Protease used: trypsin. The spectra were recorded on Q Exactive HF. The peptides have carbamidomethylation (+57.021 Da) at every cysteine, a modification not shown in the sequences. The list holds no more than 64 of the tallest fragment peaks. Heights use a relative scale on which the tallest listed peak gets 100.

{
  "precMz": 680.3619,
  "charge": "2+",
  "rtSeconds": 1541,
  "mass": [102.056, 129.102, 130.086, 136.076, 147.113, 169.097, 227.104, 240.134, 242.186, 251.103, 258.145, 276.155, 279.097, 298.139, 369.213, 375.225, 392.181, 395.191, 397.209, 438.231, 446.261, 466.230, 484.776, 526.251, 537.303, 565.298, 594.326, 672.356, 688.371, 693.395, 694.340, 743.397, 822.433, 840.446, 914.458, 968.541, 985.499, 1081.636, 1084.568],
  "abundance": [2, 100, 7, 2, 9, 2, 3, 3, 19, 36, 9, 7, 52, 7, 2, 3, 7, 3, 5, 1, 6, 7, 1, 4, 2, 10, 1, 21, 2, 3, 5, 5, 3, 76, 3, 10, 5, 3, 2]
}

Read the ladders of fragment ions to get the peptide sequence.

The precursor appears at m/z 680.3619 with charge 2+; its neutral mass is 1358.709 Da.

y ions: C-terminus first, starting mass water plus a proton (19.018):
y1 147.113: +128.095 = K
y2 276.155: +129.042 = E
y3 375.225: +99.070 = V
y4 446.261: +71.036 = A
y6 672.356: +226.095 = maybe E + P; order not shown
y7 743.397: +71.041 = A
y8 840.446: +97.049 = P
y9 968.541: +128.095 = K
Difference between MH+ and the last y ion: 391.18 = a stretch of undetermined residues

b ions: N-terminus first, starting mass one proton (1.007):
b2 279.097: +278.090 = maybe D + Y, or F + M, or M + M(+15.99); order not shown
b3 392.181: +113.084 = L/I
b? 688.371: +296.190 = a stretch of undetermined residues
b? 914.458: +226.087 = maybe E + P; order not shown
b? 985.499: +71.041 = A
b? 1084.568: +99.069 = V
Delta (MH+ - H2O - last b): 257.14 = maybe E + K, or R + T; order not shown

The steps fix {278.090}LKPA{226.087}AVEK, where a mass stands for residues that they leave open. Any L could be I.

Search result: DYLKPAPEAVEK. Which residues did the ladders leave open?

The gap of 278.090 is DY, calculated 278.090.
The gap of 226.087 is PE, calculated 226.095.
The whole peptide comes to 1358.708 Da, against 1358.709 measured.

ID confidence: 99%
Peak assignments: y1-H2O 129.102, y8 840.446, b2 279.097, a2 251.103, y6 672.356, internal LK 242.186, internal PAPEAV 565.298, y9 968.541, y2-H2O 258.145, y1 147.113, y2 276.155, internal PAPEA 466.230, internal APE 298.139, b3 392.181, y1-NH3 130.086, y4 446.261, internal PEAV 397.209, b9 985.499, y7 743.397, internal PEAVE 526.251, y8-H2O 822.433, y3 375.225, internal PE 227.104, b8 914.458, internal PAPE 395.191, internal PA 169.097, b10 1084.568, imm Y 136.076, imm E 102.056, b6 688.371, y9++ 484.776